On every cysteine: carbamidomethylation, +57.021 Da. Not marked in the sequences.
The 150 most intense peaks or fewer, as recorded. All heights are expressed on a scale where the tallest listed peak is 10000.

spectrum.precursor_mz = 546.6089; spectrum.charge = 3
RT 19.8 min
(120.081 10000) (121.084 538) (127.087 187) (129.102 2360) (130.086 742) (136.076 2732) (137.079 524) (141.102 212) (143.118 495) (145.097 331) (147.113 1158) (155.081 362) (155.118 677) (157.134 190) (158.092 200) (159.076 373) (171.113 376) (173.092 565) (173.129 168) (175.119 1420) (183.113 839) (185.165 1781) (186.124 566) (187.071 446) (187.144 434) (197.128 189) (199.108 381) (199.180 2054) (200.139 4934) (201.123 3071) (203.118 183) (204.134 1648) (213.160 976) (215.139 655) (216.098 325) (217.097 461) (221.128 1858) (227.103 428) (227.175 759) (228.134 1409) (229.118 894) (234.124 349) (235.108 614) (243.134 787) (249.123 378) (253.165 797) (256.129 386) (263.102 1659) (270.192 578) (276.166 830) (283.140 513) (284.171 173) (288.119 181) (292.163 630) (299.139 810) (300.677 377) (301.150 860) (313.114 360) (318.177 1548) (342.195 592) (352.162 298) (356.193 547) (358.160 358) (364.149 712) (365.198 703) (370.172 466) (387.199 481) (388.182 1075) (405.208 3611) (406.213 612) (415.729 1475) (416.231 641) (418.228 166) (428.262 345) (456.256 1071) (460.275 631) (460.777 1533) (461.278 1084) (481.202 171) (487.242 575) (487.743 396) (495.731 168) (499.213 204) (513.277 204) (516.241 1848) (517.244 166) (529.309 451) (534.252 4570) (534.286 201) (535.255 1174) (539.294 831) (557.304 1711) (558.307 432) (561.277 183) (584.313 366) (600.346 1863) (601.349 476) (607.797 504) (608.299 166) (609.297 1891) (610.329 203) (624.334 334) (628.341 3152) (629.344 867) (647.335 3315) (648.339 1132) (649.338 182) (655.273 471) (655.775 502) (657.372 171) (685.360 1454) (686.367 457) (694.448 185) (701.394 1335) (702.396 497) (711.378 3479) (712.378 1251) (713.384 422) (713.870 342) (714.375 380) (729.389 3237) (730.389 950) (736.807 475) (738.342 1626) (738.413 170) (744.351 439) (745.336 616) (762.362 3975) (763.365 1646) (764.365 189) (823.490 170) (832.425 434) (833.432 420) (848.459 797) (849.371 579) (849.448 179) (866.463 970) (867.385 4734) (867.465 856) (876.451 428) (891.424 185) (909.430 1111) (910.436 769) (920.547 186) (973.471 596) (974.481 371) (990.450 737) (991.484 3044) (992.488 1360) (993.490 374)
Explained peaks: y1 = 147.113 | y2 = 204.134 | y3 = 318.177 | y4 = 405.208 | y5 = 534.252 | y6 = 647.335 | y7 = 762.362 | y8 = 909.430 | b2 = 270.192 | b4 = 456.256 | b5 = 557.304 | b6 = 628.341 | b7 = 729.389 | b7^2 = 365.198 | b8 = 876.451 | b9 = 991.484 | y1-H2O = 129.102 | y1-NH3 = 130.086 | y2-H2O = 186.124 | y3-NH3 = 301.150 | y4-H2O = 387.199 | y4-NH3 = 388.182 | y5-H2O = 516.241 | y7-H2O = 744.351 | y7-NH3 = 745.336 | y8-H2O = 891.424 | b2-NH3 = 253.165 | b2-NH3^2 = 127.087 | b5-H2O = 539.294 | b6-H2O = 610.329 | b7-H2O = 711.378 | b7-H2O^2 = 356.193 | b9-H2O = 973.471 | b9-H2O^2 = 487.242 | a4 = 428.262 | a5 = 529.309 | a6 = 600.346 | a7 = 701.394 | a8 = 848.459 | int TA-CO = 145.097 | int TA-H2O = 155.081 | int GE-CO = 159.076 | int TA = 173.092 | int GE = 187.071 | int DI-CO = 201.123 | int IE-CO = 215.139 | int TF-CO = 221.128 | int DI = 229.118 | int FD-CO = 235.108 | int IE = 243.134 | int TF = 249.123 | int FD = 263.102 | int GET = 288.119 | int DIE = 358.160 | int TFD = 364.149 | immonium F = 120.081 | immonium F 13C = 121.084 | y4 13C = 406.213 | b9-H2O^2 13C = 487.743 | y5-H2O 13C = 517.244 | y5 13C = 535.255 | b5 13C = 558.307 | a6 13C = 601.349 | b6 13C = 629.344 | y6 13C = 648.339 | y6 13C2 = 649.338 | a7 13C = 702.396 | b7-H2O 13C = 712.378 | b7-H2O 13C2 = 713.384 | b7 13C = 730.389 | y7 13C = 763.365 | y7 13C2 = 764.365 | y8 13C = 910.436 | b9-H2O 13C = 974.481 | b9 13C = 992.488 | b9 13C2 = 993.490
Shortlist:
1. LRGETATFDIESNGK 0.99
PTMs: none
Chemical formula: C69H112N20O26
Monoisotopic mass: 1636.8057 Da
Share of listed intensity explained: 64%
Bonds covered: 12 of 14
Source protein: DNA-directed RNA polymerase subunit beta (rpoB, B6ENR3)
Species: Aliivibrio salmonicida
Precursor neutral mass: 1636.805 Da
Stretches of unproven order: L1-R2, G3-E4

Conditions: The sample was taken from Aliivibrio salmonicida LFI1238. Experimental condition: strain: LFI1238; medium: minimal medium with 1% beta-chitin as sole carbon source; time: mid-exponential phase. Peptides were produced with trypsin as the protease. Instrument: Q Exactive; fragmentation: HCD.